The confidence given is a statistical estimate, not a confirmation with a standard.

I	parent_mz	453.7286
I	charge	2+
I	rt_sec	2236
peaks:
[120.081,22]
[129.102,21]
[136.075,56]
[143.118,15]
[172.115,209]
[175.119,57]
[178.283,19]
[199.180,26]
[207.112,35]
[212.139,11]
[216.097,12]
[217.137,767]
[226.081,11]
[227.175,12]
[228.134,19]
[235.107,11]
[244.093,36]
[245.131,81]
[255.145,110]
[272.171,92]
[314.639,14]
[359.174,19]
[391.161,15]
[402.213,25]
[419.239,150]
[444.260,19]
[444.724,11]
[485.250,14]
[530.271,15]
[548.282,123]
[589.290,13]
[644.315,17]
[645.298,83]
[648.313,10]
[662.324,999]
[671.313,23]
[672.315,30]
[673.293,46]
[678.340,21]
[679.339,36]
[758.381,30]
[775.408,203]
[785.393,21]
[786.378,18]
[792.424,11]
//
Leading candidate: MINEFPR
Reliability: 0.99
Mods: none
Chemical formula: C40H63N11O11S
Monoisotopic mass: 905.4429 Da
Error: -0.3 ppm
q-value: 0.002
Protein match: Protocadherin-16 (DCHS1, Q96JQ0)
Location: 3046-3052
Observed mass: 905.443 Da
Stretches of unproven order: none
What each peak is: 175.12 is y1, 272.17 is y2, 419.24 is y3, 548.28 is y4, 662.32 is y5, 775.41 is y6, 245.13 is b2, 359.17 is b3, 255.15 is y2-17, 402.21 is y3-17, 530.27 is y4-18, 644.32 is y5-18, 645.30 is y5-17, 758.38 is y6-17, 217.14 is a2, 444.72 is prec-18^2+, 216.10 is internal NE-28, 226.08 is internal NE-18, 228.13 is internal IN, 244.09 is internal NE, 391.16 is internal NEF, 120.08 is immonium F

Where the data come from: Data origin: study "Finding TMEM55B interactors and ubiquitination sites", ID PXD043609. The sample analysed here came from Homo sapiens. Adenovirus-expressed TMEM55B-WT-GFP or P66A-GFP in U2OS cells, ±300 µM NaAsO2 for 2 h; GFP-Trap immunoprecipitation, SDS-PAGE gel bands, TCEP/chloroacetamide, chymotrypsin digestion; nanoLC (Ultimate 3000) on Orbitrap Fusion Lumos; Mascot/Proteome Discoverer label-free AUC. The sample: strain: U2OS; material: cells; genotype: overexpression of TMEM55B-GFP; extract: GFP immunoprecipitation, gel bands. Spectra were acquired by HCD fragmentation; the instrument was Orbitrap Fusion Lumos.